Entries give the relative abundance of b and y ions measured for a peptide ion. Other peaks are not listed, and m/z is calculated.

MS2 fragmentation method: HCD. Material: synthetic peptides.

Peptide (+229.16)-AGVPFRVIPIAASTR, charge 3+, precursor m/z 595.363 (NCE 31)
120.08 50 Imm-F
175.12 500 y1
301.21 100 b1
358.21 250 y7^2+
363.20 30 y3
429.26 689 b6^2+
434.24 40 y4
457.30 569 b3
478.80 140 b7^2+
505.27 130 y5
535.34 410 b8^2+
542.34 30 y10^2+
583.87 60 b9^2+
618.36 60 y6
640.41 280 b10^2+
664.40 150 y12^2+
675.93 519 b11^2+
701.42 80 b5
711.45 470 b12^2+
715.41 999 y7
742.44 210 y14^2+
754.96 310 b13^2+
805.48 250 b14^2+
828.49 190 y8
927.56 200 y9

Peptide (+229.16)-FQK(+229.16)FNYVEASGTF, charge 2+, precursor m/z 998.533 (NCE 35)
166.09 100 y1
267.13 90 y2
324.16 10 y3
377.24 110 b1
505.30 150 b2
643.87 789 b6^2+
693.40 549 b7^2+
757.92 999 b8^2+
793.44 410 b9^2+
836.96 190 b10^2+
862.56 80 b3
865.47 110 b11^2+
915.99 40 b12^2+
1009.62 60 b4
1123.67 140 b5
1286.73 120 b6
1385.80 60 b7
1514.84 60 b8
1585.88 20 b9

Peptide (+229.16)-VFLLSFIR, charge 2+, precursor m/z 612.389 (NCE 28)
175.12 999 y1
288.20 80 y2
329.24 779 b1
435.27 70 y3
476.31 170 b2
522.30 110 y4
589.39 270 b3
635.39 170 y5
702.48 280 b4
748.47 160 y6
789.51 280 b5
895.54 709 y7
936.58 380 b6
1049.66 340 b7

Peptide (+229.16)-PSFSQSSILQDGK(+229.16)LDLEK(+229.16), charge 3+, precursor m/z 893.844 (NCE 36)
376.28 999 y1
414.26 71 b2
505.32 143 y2
561.32 285 b3
618.40 357 y3
630.90 785 y7^2+
648.36 143 b4
688.41 71 y8^2+
733.43 143 y4
752.44 71 y9^2+
776.41 71 b5
846.51 143 y5
917.51 143 b13^2+
950.48 214 b7
1016.59 143 y14^2+
1031.56 285 b15^2+
1060.10 71 y15^2+
1063.56 214 b8
1176.65 143 b9
1260.79 143 y7
1419.73 214 b11

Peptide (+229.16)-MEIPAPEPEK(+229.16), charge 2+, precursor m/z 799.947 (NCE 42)
361.21 350 b1
376.28 280 y1
490.25 999 b2
505.32 40 y2
602.37 480 y3
603.34 160 b3
700.39 40 b4
731.41 30 y4
771.43 30 b5
828.47 130 y5
899.50 30 y6
996.56 40 y7

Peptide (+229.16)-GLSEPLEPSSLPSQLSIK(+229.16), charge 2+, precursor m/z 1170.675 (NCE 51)
287.19 999 b1
376.28 320 y1
400.28 679 b2
487.31 559 b3
489.36 70 y2
576.39 80 y3
616.35 490 b4
689.48 20 y4
713.40 170 b5
826.49 60 b6
927.52 30 y15^2+
955.53 50 b7
1001.62 10 y7

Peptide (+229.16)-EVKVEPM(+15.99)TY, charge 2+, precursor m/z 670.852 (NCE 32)
182.08 90 y1
283.13 100 y2
430.16 30 y3
456.27 20 b6^2+
527.22 290 y4
529.79 30 b7^2+
580.32 50 b8^2+
586.38 480 b3
685.44 340 b4
814.49 999 b5
911.54 20 b6
1058.58 40 b7

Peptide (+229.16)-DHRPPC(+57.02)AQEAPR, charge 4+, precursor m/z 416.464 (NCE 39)
136.59 70 y2^2+
175.12 849 y1
213.46 70 b3^3+
241.63 60 b2^2+
245.81 280 b4^3+
272.17 929 y2
319.68 619 b3^2+
343.21 809 y3
345.20 999 b1
368.21 689 b4^2+
416.73 120 b5^2+
472.25 879 y4
482.26 170 b2
496.75 529 b6^2+
532.27 220 b7^2+
600.31 110 y5
638.36 70 b3
671.35 80 y6